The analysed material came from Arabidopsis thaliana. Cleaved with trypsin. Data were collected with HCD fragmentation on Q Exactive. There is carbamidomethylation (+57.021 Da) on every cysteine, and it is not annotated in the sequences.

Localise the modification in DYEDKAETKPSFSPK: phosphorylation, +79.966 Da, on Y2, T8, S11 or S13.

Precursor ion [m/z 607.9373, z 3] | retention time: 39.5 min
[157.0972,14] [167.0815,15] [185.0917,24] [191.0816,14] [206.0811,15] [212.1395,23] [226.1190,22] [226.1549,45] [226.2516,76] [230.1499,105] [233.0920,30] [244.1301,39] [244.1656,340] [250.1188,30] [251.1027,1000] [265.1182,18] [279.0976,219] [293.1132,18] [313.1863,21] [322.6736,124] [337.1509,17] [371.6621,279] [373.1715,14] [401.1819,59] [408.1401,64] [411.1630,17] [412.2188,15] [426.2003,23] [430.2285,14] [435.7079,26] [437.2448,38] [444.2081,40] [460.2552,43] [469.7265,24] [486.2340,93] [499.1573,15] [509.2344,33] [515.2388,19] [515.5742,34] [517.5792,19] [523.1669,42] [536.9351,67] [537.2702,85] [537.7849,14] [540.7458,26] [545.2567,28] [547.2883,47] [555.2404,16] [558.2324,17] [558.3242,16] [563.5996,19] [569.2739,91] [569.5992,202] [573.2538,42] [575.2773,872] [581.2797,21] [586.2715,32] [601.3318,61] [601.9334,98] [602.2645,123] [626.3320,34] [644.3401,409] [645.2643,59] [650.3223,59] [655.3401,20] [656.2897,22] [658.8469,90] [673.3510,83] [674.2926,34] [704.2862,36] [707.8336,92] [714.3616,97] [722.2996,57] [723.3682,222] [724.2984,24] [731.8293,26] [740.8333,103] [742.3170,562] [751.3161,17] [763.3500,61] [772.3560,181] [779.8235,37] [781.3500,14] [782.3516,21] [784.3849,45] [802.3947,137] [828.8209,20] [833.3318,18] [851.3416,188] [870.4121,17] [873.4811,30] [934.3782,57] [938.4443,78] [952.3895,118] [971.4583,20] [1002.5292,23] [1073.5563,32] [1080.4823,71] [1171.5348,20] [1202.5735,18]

The site of modification is S13; the peptide is DYEDKAETKPSFS(+79.97)PK. Supporting ion data: y(3) at 411.1630 and y(4) at 558.2324. Fit: S13, not S11. Putting the modification on S13 matches y(6)++ at 371.6621, y(6) at 742.3170 and b(8) at 952.3895; putting it on T8 does not. On the basis of b(2) at 279.0976, y(6)++ at 371.6621 and y(6) at 742.3170, the site that fits is S13, not Y2.

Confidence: almost certain, 99%
Fragment matches: 157.0972 -> y(3)-H3PO4++, 167.0815 -> internal PS-H2O, 185.0917 -> internal PS, 212.1395 -> internal TK-H2O, 226.1549 -> y(2)-H2O, 230.1499 -> internal TK, 244.1301 -> internal DK, 244.1656 -> y(2), 251.1027 -> a(2), 265.1182 -> internal YE-CO, 279.0976 -> b(2), 293.1132 -> internal YE, 313.1863 -> y(3)-H3PO4, 322.6736 -> y(6)-H3PO4++, 371.6621 -> y(6)++, 373.1715 -> internal EDK, 408.1401 -> b(3), 411.1630 -> y(3), 430.2285 -> internal KAET, 435.7079 -> y(7)++, 437.2448 -> y(8)-H3PO4++, 444.2081 -> internal EDKA, 460.2552 -> y(4)-H3PO4, 486.2340 -> y(8)++, 499.1573 -> internal PSFS(+79.97), 515.2388 -> y(13)+++, 515.5742 -> y(13)+++ isotope, 523.1669 -> b(4), 540.7458 -> b(9)++, 547.2883 -> y(5)-H3PO4, 558.2324 -> y(4), 575.2773 -> parent-H3PO4+++, 586.2715 -> y(10)++, 601.3318 -> y(11)-H3PO4++, 601.9334 -> parent-H2O+++, 602.2645 -> parent-NH3+++, 644.3401 -> y(6)-H3PO4, 645.2643 -> y(5), 650.3223 -> y(11)++, 658.8469 -> y(12)-H3PO4++, 704.2862 -> b(6)-H2O, 707.8336 -> y(12)++, 722.2996 -> b(6), 723.3682 -> y(13)-H3PO4++, 740.8333 -> b(13)-H3PO4++, 742.3170 -> y(6), 763.3500 -> y(13)-H2O++, 772.3560 -> y(13)++, 833.3318 -> b(7)-H2O, 851.3416 -> b(7), 870.4121 -> y(7), 873.4811 -> y(8)-H3PO4, 934.3782 -> b(8)-H2O, 952.3895 -> b(8), 971.4583 -> y(8), 1002.5292 -> y(9)-H3PO4, 1073.5563 -> y(10)-H3PO4, 1080.4823 -> b(9), 1171.5348 -> y(10)